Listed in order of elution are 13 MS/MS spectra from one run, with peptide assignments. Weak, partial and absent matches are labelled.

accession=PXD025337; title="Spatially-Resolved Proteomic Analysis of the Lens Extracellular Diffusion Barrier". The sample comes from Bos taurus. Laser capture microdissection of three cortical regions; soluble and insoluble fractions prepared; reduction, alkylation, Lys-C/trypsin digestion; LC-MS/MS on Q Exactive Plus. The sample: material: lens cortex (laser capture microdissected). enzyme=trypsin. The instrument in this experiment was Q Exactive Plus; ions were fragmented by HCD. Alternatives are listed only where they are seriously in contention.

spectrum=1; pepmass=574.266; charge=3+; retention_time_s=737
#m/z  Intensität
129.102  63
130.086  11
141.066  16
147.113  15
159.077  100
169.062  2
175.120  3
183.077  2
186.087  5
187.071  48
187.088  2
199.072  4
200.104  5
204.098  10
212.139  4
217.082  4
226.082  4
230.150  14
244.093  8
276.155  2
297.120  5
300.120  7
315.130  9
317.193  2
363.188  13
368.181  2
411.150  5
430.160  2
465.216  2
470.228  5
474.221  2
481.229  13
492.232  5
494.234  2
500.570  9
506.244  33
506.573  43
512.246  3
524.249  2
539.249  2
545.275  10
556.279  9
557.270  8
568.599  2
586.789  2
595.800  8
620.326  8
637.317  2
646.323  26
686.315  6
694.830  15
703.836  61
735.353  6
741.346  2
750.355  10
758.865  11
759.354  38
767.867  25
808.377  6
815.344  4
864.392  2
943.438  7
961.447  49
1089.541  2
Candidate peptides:
1. DAQDTTKPEDKESEK (75%)
2. anything else (25%)
Precursor neutral mass: 1719.776 Da
Peak identities:
129.102 y1-H2O
130.086 y1-NH3
147.113 y1
159.077 a2
169.062 b2-H2O
187.071 b2
199.072 DT-H2O internal
200.104 AQ internal
212.139 TK-H2O internal
217.082 DT internal
230.150 TK internal
244.093 QD internal
276.155 y2
297.120 b3-H2O
315.130 b3
363.188 y3
368.181 y6^2
430.160 b4
470.228 KPED internal
474.221 y4-H2O
481.229 y8^2
492.232 y4
512.246 y13^3
545.275 y9^2
586.789 y10-H2O^2
595.800 y10^2
620.326 y5
637.317 y11-H2O^2
646.323 y11^2
694.830 y12-H2O^2
703.836 y12^2
735.353 y6
758.865 y13-H2O^2
759.354 y13-NH3^2
767.867 y13^2
864.392 y7
943.438 y8-H2O
961.447 y8
1089.541 y9

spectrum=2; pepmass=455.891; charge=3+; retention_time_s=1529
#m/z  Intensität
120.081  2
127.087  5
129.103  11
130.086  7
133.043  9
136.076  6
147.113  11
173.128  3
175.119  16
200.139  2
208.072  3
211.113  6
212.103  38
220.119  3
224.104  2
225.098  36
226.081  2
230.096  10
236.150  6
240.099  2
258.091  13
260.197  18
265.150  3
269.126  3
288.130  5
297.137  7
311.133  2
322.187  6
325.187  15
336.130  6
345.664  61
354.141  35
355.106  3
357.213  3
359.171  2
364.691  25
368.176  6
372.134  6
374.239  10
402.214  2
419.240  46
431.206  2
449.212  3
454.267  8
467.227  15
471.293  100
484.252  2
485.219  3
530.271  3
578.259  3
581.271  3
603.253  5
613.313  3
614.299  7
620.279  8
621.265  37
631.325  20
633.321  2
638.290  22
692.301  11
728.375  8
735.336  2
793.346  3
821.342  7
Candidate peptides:
1. SHELNGPC(cam)PNLK (99%)
Chemical formula: C57H92N18O19S | Monoisotopic mass: 1364.6507 Da | Explained intensity: 69% | Taxon: Bos taurus | Precursor neutral mass: 1364.651 Da
Peak identities:
129.103 y1-H2O
130.086 y1-NH3
133.043 immonium C(cam)
147.113 y1
212.103 PN internal
225.098 b2
230.096 PC(cam)-CO internal
236.150 y4^2
258.091 PC(cam) internal
260.197 y2
269.126 NGP internal
311.133 b6-NH3^2
325.187 PNL internal
336.130 b3-H2O
354.141 b3
357.213 y3-NH3
359.171 b7-H2O^2
364.691 y6^2
368.176 b7^2
372.134 C(cam)PN internal
374.239 y3
449.212 b4-H2O
454.267 y4-NH3
467.227 b4
471.293 y4
485.219 C(cam)PNL internal
581.271 b5
614.299 y5-NH3
620.279 b6-H2O
621.265 b6-NH3
631.325 y5
638.290 b6
728.375 y6
735.336 b7

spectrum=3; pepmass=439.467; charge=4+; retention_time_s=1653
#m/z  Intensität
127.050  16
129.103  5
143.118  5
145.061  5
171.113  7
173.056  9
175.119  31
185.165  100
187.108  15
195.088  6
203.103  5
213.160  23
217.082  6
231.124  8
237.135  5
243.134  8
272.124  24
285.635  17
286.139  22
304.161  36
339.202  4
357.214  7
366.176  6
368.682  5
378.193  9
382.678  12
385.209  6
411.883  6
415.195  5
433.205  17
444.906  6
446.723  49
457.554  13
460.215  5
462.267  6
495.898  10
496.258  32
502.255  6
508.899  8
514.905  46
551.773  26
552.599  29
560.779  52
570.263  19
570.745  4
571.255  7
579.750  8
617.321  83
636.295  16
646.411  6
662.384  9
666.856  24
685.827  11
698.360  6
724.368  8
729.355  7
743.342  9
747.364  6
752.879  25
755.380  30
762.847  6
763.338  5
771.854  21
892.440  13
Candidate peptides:
1. VLGDVIEVHGKHEER + a calcium ion in place of two protons (+37.947 Da) (site open) (90%)
Taxon: Bos taurus | Precursor neutral mass: 1753.839 Da
Peak identities:
143.118 LG-CO internal
171.113 LG internal
175.119 y1
185.165 a2
195.088 HG internal
213.160 b2
237.135 VH internal
243.134 IE internal
285.635 y4^2
304.161 y2
366.176 EVH internal
378.193 y6^2
411.883 y10^3
415.195 y3-H2O
433.205 y3
444.906 y11^3
446.723 y7^2
495.898 y12^3
496.258 y8^2
514.905 y13^3
551.773 y9-H2O^2
552.599 y14^3
560.779 y9^2
570.263 y4
617.321 y10^2
666.856 y11^2
698.360 y5
743.342 y12^2
755.380 y6
762.847 y13-H2O^2
763.338 y13-NH3^2
771.854 y13^2
892.440 y7

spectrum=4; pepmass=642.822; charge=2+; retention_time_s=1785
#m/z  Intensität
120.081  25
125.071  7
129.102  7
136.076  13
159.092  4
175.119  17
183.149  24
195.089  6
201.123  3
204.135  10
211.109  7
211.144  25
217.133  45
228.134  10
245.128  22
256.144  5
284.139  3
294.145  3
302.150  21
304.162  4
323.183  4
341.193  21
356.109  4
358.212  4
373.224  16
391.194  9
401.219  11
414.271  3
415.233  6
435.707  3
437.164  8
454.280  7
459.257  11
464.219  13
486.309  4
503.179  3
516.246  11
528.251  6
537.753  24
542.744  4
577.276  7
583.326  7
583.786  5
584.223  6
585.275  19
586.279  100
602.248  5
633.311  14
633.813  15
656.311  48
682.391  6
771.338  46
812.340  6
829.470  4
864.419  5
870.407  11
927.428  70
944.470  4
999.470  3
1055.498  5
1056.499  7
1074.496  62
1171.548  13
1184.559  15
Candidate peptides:
1. IPFGVDAGHSER (75%)
2. anything else (25%)
Precursor neutral mass: 1283.629 Da
Peak identities:
120.081 immonium F
175.119 y1
183.149 a2
195.089 GH internal
211.144 b2
217.133 PF-CO internal
245.128 PF internal
302.150 PFG internal
304.162 y2
358.212 b3
391.194 y3
401.219 PFGV internal
415.233 b4
435.707 y8^2
464.219 y9^2
516.246 PFGVD internal
528.251 y4
537.753 y10^2
577.276 y11-H2O^2
585.275 y5
586.279 y11^2
633.813 parent-H2O^2
656.311 y6
771.338 y7
870.407 y8
927.428 y9
1074.496 y10
1171.548 y11

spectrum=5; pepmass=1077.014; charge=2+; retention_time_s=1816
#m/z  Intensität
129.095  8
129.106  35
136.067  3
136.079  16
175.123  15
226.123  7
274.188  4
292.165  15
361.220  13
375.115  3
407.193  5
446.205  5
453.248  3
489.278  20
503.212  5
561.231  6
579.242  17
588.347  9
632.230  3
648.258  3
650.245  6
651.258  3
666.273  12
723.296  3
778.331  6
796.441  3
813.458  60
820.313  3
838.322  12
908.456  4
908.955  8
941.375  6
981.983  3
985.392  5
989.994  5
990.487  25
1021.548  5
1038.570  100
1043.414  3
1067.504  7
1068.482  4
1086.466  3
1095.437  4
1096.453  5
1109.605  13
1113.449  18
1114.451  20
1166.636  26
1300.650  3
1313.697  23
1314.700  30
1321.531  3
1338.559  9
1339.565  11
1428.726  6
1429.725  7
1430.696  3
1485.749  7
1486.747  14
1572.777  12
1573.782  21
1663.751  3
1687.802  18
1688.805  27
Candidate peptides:
1. GDYKDSGDFGAPQPQVQSVR via the M+2 peak (99%)
Chemical formula: C92H139N27O33 | Monoisotopic mass: 2150.0029 Da | Explained intensity: 81% | Taxon: Bos taurus | Precursor neutral mass: 2152.013 Da (M+2 peak)
Peak identities:
274.188 y2
292.165 YK internal
361.220 y3
375.115 DSGD internal
407.193 DYK internal
446.205 b4-H2O
453.248 QPQV internal
489.278 y4
561.231 b5-H2O
579.242 b5
588.347 y5
648.258 b6-H2O
666.273 b6
723.296 b7
813.458 y7
820.313 b8-H2O
838.322 b8
908.456 y17^2
908.955 y17^2 iso1
985.392 b9
989.994 y18^2
990.487 y18^2 iso1
1021.548 y9-NH3
1038.570 y9
1067.504 parent-NH3^2
1095.437 b11-H2O
1109.605 y10
1113.449 b11
1114.451 b11 iso1
1166.636 y11
1313.697 y12
1314.700 y12 iso1
1321.531 b13-NH3
1338.559 b13
1339.565 b13 iso1
1428.726 y13
1429.725 y13 iso1
1485.749 y14
1486.747 y14 iso1
1572.777 y15
1573.782 y15 iso1
1687.802 y16
1688.805 y16 iso1

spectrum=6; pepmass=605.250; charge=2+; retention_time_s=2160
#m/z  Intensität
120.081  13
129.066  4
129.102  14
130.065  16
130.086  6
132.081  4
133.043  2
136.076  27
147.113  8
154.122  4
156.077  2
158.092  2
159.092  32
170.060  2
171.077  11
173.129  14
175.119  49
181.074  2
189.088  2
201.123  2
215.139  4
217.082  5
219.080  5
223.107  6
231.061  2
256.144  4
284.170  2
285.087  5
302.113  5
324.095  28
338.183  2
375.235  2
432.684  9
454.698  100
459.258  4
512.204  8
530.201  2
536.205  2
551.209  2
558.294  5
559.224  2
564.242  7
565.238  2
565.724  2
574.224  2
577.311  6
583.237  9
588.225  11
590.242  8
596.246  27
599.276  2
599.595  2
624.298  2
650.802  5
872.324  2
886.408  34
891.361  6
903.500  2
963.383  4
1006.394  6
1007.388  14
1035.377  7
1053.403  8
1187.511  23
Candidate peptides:
1. WDTWSSSYR, carrying a sodium ion in place of a proton (+21.982 Da) at an undetermined site (90%)
Taxon: Bos taurus | Precursor neutral mass: 1208.485 Da
Peak identities:
136.076 immonium Y
158.092 y1-NH3
159.092 immonium W
175.119 y1
324.095 b2
338.183 y2
512.204 y8^2
596.246 parent-H2O^2
599.276 y5
872.324 b7
886.408 y7
1006.394 y8-NH3
1007.388 a8
1035.377 b8

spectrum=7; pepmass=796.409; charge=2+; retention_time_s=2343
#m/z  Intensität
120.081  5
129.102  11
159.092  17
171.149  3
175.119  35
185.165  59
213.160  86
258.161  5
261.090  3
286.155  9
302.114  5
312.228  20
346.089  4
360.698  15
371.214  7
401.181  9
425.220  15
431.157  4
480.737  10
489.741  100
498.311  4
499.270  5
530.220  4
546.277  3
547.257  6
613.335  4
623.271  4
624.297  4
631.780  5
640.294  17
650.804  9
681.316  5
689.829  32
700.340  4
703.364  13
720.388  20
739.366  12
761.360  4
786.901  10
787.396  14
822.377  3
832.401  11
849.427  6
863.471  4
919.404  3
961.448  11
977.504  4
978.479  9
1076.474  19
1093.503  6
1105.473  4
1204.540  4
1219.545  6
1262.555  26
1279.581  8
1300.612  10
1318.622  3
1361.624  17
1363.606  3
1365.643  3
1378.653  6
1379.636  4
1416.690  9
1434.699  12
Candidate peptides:
1. IVVWDEEGFQGRR via the M+1 peak (99%)
Chemical formula: C71H107N21O21 | Monoisotopic mass: 1589.7950 Da | Explained intensity: 86% | Taxon: Bos taurus | Precursor neutral mass: 1590.803 Da (M+1 peak)
Peak identities:
120.081 immonium F
159.092 immonium W
175.119 y1
185.165 a2
213.160 b2
258.161 VW-CO internal
286.155 VW internal
302.114 WD internal
312.228 b3
360.698 y6^2
371.214 y3-NH3
401.181 VWD internal
425.220 y7^2
431.157 WDE internal
480.737 y8-H2O^2
489.741 y8^2
498.311 b4
499.270 y4-NH3
547.257 y9^2
613.335 b5
631.780 y10-NH3^2
640.294 y10^2
681.316 y11-NH3^2
689.829 y11^2
700.340 b12-NH3^2
703.364 y6-NH3
720.388 y6
739.366 y12^2
786.901 parent-H2O^2
787.396 parent-NH3^2
832.401 y7-NH3
849.427 y7
961.448 y8-NH3
978.479 y8
1076.474 y9-NH3
1093.503 y9
1262.555 y10-NH3
1279.581 y10
1361.624 y11-NH3
1378.653 y11
1416.690 b12

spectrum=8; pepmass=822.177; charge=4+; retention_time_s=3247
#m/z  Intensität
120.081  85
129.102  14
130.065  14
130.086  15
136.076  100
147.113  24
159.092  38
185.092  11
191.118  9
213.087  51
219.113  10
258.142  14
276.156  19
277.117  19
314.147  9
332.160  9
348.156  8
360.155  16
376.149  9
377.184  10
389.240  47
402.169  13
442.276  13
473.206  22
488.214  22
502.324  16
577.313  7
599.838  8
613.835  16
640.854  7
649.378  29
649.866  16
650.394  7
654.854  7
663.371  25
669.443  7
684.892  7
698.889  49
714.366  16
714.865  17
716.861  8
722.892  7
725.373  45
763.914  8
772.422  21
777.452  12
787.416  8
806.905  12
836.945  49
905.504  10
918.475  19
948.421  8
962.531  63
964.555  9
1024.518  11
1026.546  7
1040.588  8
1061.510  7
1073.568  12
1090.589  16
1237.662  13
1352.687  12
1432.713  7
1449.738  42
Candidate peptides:
1. VRSVKVENGAWVAFEYPDFQGQQFILEK via the M+1 peak (99%)
Chemical formula: C153H226N38O43 | Monoisotopic mass: 3283.6666 Da | Explained intensity: 82% | Taxon: Bos taurus | Precursor neutral mass: 3284.679 Da (M+1 peak)
Peak identities:
120.081 b2-NH3^2
129.102 y1-H2O
130.086 y1-NH3
136.076 immonium Y
147.113 y1
159.092 immonium W
185.092 PD-CO internal
191.118 AF-CO internal
213.087 PD internal
219.113 AF internal
258.142 y2-H2O
276.156 y2
277.117 FE internal
314.147 QGQ internal
348.156 AFE internal
360.155 PDF internal
376.149 YPD internal
389.240 y3
442.276 b4
488.214 PDFQ internal
502.324 y4
613.835 b11^2
654.854 b12-NH3^2
663.371 b12^2
669.443 b6
698.889 b13^2
716.861 y12-NH3^2
725.373 y12^2
763.914 b14-NH3^2
772.422 b14^2
777.452 y6
806.905 y13^2
836.945 b15^2
905.504 y7
918.475 b16^2
962.531 y8
1024.518 b18^2
1040.588 b10
1073.568 y9-NH3
1090.589 y9
1237.662 y10
1352.687 y11
1432.713 y12-NH3
1449.738 y12

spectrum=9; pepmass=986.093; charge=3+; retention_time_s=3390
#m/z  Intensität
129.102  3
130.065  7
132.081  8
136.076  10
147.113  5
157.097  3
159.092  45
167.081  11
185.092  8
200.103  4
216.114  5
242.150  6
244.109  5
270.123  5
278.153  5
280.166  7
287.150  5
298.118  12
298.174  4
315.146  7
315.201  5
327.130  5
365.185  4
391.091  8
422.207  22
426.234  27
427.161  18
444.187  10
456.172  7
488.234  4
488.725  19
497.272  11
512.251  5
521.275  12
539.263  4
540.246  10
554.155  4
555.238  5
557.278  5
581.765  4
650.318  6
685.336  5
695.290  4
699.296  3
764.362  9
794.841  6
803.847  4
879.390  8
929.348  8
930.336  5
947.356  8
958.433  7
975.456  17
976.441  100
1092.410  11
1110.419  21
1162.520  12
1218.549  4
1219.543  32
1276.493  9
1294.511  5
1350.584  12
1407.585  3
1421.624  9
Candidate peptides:
1. QWEIC(cam)DDYPSLQAMGWPN(deam)NEVGSMK (95%)
Chemical formula: C128H186N32O43S3 | Monoisotopic mass: 2955.2514 Da | Explained intensity: 89% | Taxon: Bos taurus | Precursor neutral mass: 2955.257 Da
Peak identities:
129.102 y1-H2O
136.076 immonium Y
147.113 y1
157.097 VG internal
159.092 immonium W
167.081 PS-H2O internal
185.092 PS internal
200.103 QA internal
216.114 GW-CO internal
242.150 LQ internal
244.109 GW internal
278.153 y2
280.166 PSL-H2O internal
287.150 a2
298.118 b2-NH3
298.174 PSL internal
315.146 b2
327.130 PN(deam)N internal
365.185 y3
391.091 C(cam)DD internal
422.207 y4
426.234 PSLQ internal
427.161 b3-NH3
444.187 b3
456.172 PN(deam)NE internal
488.725 y9^2
497.272 PSLQA internal
521.275 y5
539.263 b4-H2O
540.246 b4-NH3
554.155 C(cam)DDY internal
555.238 PN(deam)NEV internal
557.278 b4
581.765 y10^2
650.318 y6
699.296 b5-H2O
764.362 y7
879.390 y8
929.348 b7-H2O
930.336 b7-NH3
947.356 b7
958.433 y9-H2O
976.441 y9
1092.410 b8-H2O
1110.419 b8
1162.520 y10
1219.543 y11
1276.493 b10-H2O
1294.511 b10
1350.584 y12
1407.585 b11
1421.624 y13

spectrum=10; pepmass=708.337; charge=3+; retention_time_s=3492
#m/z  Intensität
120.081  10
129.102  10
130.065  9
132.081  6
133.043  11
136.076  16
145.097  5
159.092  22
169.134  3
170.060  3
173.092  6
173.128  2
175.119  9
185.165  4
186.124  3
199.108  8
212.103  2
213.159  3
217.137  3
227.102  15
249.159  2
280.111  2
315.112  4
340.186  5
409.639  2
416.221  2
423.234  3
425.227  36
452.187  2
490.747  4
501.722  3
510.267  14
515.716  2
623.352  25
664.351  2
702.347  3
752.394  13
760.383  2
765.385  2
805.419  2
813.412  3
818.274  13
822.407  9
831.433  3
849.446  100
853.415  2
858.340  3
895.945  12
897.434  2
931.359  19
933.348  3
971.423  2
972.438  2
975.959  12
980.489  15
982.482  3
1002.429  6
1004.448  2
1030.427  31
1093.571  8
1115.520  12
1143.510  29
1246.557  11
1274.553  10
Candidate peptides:
1. ATC(cam)FNSDIVLMPELSTFR, carrying a sodium ion in place of a proton (+21.982 Da) at an undetermined site (90%)
Taxon: Bos taurus | Precursor neutral mass: 2121.989 Da
Peak identities:
120.081 immonium F
133.043 immonium C(cam)
145.097 a2
173.092 b2
175.119 y1
185.165 IV-CO internal
199.108 PE-CO internal
213.159 IV internal
227.102 PE internal
315.112 b3-H2O
340.186 PEL internal
416.221 y7-H2O^2
423.234 y3
425.227 y7^2
490.747 y8^2
510.267 y4
623.352 y5
752.394 y6
765.385 y13^2
818.274 b7
822.407 y14^2
831.433 y7-H2O
849.446 y7
895.945 y15^2
931.359 b8
975.959 y16^2
980.489 y8
1002.429 a9
1030.427 b9
1093.571 y9
1115.520 a10
1143.510 b10
1246.557 a11
1274.553 b11

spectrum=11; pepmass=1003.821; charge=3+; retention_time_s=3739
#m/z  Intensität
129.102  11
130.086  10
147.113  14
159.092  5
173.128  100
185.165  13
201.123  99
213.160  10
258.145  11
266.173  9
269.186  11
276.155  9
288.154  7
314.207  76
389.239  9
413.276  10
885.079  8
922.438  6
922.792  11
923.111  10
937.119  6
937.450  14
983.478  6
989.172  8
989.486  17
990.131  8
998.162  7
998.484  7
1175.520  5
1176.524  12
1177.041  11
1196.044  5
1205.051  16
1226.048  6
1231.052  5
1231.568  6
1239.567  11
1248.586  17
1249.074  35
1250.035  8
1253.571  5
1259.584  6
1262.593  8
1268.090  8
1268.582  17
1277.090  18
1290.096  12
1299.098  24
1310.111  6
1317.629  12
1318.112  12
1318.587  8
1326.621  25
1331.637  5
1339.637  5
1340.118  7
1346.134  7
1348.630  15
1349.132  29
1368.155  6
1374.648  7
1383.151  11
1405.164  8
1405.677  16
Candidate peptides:
1. SIIVTSGPWVAFEQSNFRGEMFVLEK, carrying a calcium ion in place of two protons (+37.947 Da) at an undetermined site (40%)
2. anything else (60%)
Precursor neutral mass: 3008.441 Da
Peak identities:
129.102 y1-H2O
130.086 y1-NH3
147.113 y1
159.092 immonium W
173.128 a2
185.165 IV-CO internal
201.123 b2
213.160 IV internal
258.145 y2-H2O
276.155 y2
288.154 VTS internal
314.207 b3
389.239 y3
413.276 b4
937.119 y24^3
937.450 y24^3 iso1
1196.044 y20-H2O^2
1205.051 y20^2
1239.567 y21-H2O^2
1290.096 y22-H2O^2
1299.098 y22^2
1339.637 y23-H2O^2
1340.118 y23-NH3^2
1348.630 y23^2
1349.132 y23^2 iso1
1405.164 y24^2
1405.677 y24^2 iso1

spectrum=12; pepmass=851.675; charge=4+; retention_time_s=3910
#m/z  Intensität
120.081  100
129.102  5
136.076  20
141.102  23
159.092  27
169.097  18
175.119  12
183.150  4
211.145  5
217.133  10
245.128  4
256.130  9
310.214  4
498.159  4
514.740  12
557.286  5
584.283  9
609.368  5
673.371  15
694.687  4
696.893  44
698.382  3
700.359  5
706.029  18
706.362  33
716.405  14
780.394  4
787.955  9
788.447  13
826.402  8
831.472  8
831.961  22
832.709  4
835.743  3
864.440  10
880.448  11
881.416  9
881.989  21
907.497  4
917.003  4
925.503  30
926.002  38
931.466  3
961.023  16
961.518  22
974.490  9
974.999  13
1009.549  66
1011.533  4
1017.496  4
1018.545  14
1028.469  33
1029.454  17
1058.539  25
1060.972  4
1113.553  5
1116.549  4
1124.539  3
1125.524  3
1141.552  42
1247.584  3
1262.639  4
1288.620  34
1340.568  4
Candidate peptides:
1. FGEHLLESDLFPASTSLS(ph)PFYLRPPSFLR (98%)
Chemical formula: C157H232N37O46P | Monoisotopic mass: 3402.6690 Da | Explained intensity: 75% | Taxon: Bos taurus | Precursor neutral mass: 3402.671 Da
Peak identities:
120.081 immonium F
136.076 immonium Y
141.102 PA-CO internal
169.097 PA internal
175.119 y1
217.133 FP-CO internal
245.128 FP internal
256.130 PAS internal
514.740 b9^2
584.283 b5
696.893 y11^2
706.029 y18^3
706.362 y18^3 iso1
716.405 y6
780.394 y12^2
787.955 y13-H3PO4^2
826.402 b7
880.448 y14^2
881.989 y15-H3PO4^2
925.503 y16-H3PO4^2
926.002 y16-H3PO4^2 iso1
961.023 y17-H3PO4^2
961.518 y17-H3PO4^2 iso1
974.490 y16^2
974.999 y16^2 iso1
1009.549 y18-H3PO4^2
1028.469 b9
1058.539 y18^2
1113.553 a10
1141.552 b10
1288.620 b11

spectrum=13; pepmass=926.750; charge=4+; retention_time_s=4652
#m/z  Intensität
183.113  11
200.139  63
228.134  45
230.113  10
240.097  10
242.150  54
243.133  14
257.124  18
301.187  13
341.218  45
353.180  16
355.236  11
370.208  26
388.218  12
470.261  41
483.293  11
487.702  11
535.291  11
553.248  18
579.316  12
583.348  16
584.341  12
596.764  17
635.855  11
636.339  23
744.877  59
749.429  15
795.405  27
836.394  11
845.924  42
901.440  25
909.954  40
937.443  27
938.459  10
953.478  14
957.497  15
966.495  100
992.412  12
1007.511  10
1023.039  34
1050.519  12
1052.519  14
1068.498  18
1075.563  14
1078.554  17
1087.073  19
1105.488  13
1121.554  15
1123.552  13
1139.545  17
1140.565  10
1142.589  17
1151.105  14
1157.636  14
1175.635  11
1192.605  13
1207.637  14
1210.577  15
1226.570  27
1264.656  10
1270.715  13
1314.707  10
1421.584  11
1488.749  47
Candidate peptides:
1. NLLEIQTYVTILQQIIQTTPQAAAITSGMREEK via the M+2 peak (98%)
Chemical formula: C162H273N43O53S | Monoisotopic mass: 3700.9710 Da | Explained intensity: 70% | Taxon: Bos taurus | Precursor neutral mass: 3702.971 Da (M+2 peak)
Peak identities:
200.139 a2
228.134 b2
230.113 QT internal
242.150 IQ internal
243.133 LE internal
257.124 QQ internal
341.218 b3
355.236 ILQ internal
370.208 LQQ internal
470.261 b4
483.293 ILQQ internal
583.348 b5
744.877 y14^2
795.405 y15^2
836.394 y7
845.924 y16^2
901.440 y17-NH3^2
909.954 y17^2
937.443 y8
957.497 b8-H2O
966.495 y18^2
1023.039 y19^2
1050.519 y9
1078.554 y20-NH3^2
1087.073 y20^2
1121.554 y10
1142.589 y21-NH3^2
1151.105 y21^2
1157.636 b10-H2O
1175.635 b10
1192.605 y11
1207.637 y22^2
1270.715 b11-H2O
1314.707 y24^2
1488.749 y14